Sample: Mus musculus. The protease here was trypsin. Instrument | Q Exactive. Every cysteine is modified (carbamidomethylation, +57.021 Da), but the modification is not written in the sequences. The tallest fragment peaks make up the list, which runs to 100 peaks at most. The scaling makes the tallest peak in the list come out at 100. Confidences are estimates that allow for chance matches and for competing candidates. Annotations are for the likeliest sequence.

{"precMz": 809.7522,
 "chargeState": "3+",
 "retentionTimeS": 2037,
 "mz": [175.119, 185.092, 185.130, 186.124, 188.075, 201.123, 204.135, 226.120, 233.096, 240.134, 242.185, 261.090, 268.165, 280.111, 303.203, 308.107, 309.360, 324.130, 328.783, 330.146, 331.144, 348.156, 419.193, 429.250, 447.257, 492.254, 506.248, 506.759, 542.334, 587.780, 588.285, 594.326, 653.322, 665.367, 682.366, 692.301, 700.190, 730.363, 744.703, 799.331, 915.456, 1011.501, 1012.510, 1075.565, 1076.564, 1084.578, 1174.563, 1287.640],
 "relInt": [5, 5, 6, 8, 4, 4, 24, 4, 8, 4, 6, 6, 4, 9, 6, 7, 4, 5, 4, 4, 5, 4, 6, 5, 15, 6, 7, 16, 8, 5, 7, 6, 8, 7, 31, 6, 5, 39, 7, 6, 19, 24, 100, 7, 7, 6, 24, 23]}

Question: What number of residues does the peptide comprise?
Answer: It has 22 residues.

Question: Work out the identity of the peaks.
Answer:
y10	1012.510
y2	204.135
b10	1174.563
b9	1011.501
b11	1287.640
y9	915.456
y10++	506.759
y5	447.257
a2	233.096
y2-H2O	186.124
b9++	506.248
y7	665.367
b10++ iso1	588.285
y20-NH3++	1075.565
b2	261.090
y6	594.326
y3	303.203
internal-LK	242.185
internal-PSYA	419.193
b7	799.331
internal-GEH	324.130
y5-H2O	429.250
b10++	587.780
internal-PS	185.092
internal-PSY	348.156
internal-PSY-H2O	330.146
internal-SI	201.123

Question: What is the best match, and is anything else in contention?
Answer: MEKGEHSIVYLKPSYAFGSVGK
Est. probability: 0.99

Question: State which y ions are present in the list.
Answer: y2, y3, y5, y6, y7, y9 and y10.

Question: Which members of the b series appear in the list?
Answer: b2, b7, b9, b10 and b11.